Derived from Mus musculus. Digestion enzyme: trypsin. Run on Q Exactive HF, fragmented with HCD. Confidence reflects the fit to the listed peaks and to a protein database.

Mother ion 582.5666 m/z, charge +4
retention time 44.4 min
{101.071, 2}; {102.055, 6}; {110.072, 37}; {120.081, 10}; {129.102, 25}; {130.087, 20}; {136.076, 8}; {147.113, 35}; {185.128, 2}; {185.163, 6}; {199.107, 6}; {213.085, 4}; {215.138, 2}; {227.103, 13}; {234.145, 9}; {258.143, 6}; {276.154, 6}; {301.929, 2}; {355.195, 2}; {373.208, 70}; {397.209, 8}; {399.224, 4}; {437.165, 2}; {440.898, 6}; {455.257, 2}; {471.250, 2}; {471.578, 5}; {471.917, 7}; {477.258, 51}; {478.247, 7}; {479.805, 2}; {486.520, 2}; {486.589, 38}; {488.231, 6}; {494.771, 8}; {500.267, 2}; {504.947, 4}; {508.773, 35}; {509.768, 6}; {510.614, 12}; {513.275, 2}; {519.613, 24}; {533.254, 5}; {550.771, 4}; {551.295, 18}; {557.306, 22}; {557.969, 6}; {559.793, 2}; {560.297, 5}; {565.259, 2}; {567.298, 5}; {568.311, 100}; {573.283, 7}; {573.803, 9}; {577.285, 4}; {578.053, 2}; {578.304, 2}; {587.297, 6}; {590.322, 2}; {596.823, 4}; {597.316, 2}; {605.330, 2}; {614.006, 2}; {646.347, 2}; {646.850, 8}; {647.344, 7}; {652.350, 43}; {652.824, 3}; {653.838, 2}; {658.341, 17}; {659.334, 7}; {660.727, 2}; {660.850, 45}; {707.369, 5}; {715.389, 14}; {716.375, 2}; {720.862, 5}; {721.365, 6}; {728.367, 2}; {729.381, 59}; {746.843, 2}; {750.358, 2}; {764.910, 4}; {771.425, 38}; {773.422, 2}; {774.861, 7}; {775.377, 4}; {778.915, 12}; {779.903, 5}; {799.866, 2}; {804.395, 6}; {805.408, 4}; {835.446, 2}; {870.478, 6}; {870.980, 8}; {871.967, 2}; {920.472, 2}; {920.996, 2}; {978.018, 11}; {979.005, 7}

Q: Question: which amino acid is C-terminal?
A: K, that is, lysine.

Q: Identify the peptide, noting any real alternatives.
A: DRLHTIRHYQHVLAVDPEK (very strong, 99%)

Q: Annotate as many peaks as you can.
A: 147.113 is y1 | 276.154 is y2 | 373.208 is y3 | 488.231 is y4 | 587.297 is y5 | 658.341 is y6 | 771.425 is y7 | 870.478 is y8 | 568.311 is y10++ | 596.823 is b9++ | 660.850 is b10++ | 440.898 is b10+++ | 729.381 is b11++ | 486.589 is b11+++ | 778.915 is b12++ | 519.613 is b12+++ | 835.446 is b13++ | 557.306 is b13+++ | 870.980 is b14++ | 614.006 is b15+++ | 978.018 is b16++ | 652.350 is b16+++ | 129.102 is y1-H2O | 130.087 is y1-NH3 | 258.143 is y2-H2O | 355.195 is y3-H2O | 559.793 is y10-NH3++ | 720.862 is b11-NH3++ | 578.053 is p-H2O++++ | 578.304 is p-NH3++++ | 185.128 is internal-LA | 199.107 is internal-PE-CO | 213.085 is internal-DP | 215.138 is internal-TI | 227.103 is internal-PE | 399.224 is internal-LAVD | 101.071 is Imm-Q | 102.055 is Imm-E | 110.072 is Imm-H | 136.076 is Imm-Y | 721.365 is b11-NH3++ M+1

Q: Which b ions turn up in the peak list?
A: b9, b10, b11, b12, b13, b14, b15 and b16.